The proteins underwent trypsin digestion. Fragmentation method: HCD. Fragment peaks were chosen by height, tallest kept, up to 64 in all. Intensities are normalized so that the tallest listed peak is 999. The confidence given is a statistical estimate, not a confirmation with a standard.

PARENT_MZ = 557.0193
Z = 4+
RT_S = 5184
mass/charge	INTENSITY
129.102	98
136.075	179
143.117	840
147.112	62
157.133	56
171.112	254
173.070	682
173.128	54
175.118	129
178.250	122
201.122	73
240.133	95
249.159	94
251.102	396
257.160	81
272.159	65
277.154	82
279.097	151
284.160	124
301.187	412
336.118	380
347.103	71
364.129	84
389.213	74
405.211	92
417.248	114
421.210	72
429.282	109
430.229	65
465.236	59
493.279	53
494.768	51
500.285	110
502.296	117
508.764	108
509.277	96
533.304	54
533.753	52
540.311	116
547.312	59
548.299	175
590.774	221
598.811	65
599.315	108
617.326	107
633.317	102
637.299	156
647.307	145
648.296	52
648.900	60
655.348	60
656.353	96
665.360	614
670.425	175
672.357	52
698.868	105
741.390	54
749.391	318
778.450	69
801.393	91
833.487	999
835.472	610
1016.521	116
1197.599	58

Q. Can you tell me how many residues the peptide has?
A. Residues: 19.

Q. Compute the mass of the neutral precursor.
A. With 1.00728 as the proton mass, (m/z − 1.00728) × 4 = 2224.048 Da.

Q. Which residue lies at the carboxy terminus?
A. Lysine (K).

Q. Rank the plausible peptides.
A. SIEHYALHDNIMEEIEGPK, 0.99

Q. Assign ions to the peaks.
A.
| m/z | ion |
|---|---|
| 129.102 | y1-H2O |
| 136.075 | Y immonium |
| 147.112 | y1 |
| 173.128 | a2 |
| 201.122 | b2 |
| 272.159 | y5 2+ |
| 284.160 | y3-NH3 |
| 301.187 | y3 |
| 430.229 | y4 |
| 533.753 | b9 2+ |
| 590.774 | b10 2+ |
| 647.307 | b11 2+ |
| 672.357 | y6 |
| 801.393 | y7 |

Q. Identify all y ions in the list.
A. y1, y3, y4, y5, y6 and y7.

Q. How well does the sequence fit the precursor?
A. A theoretical m/z of 557.0190 puts the error at +0.5 ppm.